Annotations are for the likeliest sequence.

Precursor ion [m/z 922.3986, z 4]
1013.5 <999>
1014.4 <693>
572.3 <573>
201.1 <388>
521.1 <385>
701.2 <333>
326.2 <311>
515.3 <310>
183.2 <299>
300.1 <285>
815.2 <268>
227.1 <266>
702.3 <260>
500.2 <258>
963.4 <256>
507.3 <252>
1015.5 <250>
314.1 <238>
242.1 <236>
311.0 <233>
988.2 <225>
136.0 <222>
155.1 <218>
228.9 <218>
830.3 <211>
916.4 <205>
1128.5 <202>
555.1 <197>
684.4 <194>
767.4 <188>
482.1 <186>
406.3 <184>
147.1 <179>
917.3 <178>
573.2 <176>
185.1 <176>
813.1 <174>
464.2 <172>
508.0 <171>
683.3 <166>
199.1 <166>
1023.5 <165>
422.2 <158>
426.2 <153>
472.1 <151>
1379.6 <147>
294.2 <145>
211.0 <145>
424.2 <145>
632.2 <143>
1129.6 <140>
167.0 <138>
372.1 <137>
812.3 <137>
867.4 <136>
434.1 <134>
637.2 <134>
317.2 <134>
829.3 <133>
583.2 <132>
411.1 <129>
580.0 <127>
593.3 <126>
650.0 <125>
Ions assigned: none
Proposed peptide: not identified

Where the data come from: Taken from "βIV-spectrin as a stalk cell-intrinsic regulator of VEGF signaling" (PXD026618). The biological material was derived from Mus musculus. Conditions of this sample: material: endothelial cells; extract: phosphopeptide enrichment, TiO2. MS instrument: Orbitrap Fusion Lumos. Low-resolution MS/MS; allow 0.5 m/z on fragment masses.